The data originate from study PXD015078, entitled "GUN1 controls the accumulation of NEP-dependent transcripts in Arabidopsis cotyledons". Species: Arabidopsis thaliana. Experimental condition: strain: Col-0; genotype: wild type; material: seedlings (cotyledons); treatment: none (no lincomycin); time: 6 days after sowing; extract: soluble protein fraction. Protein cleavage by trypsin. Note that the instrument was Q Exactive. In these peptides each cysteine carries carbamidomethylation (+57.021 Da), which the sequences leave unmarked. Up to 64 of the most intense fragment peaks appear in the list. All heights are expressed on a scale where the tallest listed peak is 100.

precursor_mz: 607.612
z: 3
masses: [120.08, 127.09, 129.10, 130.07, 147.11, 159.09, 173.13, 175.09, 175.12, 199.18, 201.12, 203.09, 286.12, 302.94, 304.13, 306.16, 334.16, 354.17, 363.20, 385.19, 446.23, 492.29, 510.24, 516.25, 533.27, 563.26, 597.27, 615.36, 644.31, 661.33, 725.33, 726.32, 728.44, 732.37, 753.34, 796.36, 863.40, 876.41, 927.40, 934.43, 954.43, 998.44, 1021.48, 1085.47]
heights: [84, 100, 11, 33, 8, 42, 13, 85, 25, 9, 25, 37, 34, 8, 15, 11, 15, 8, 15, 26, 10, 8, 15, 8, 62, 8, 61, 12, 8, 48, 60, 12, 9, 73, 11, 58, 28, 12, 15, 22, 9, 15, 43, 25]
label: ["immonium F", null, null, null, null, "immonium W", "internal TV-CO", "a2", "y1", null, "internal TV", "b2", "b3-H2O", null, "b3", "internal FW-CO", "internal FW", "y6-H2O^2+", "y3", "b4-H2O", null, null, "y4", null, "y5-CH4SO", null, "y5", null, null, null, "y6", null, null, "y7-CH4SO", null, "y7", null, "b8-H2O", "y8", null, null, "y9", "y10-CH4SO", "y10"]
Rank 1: AMTVFWSAMAQSM[+15.9949]TSR (confidence 99%)
Modified residues: oxidation on M13 | Bond coverage: 11 of 15 | Precursor neutral mass: 1819.814 Da | Stretches of unproven order: A1-M2, V4-W6, T14-S15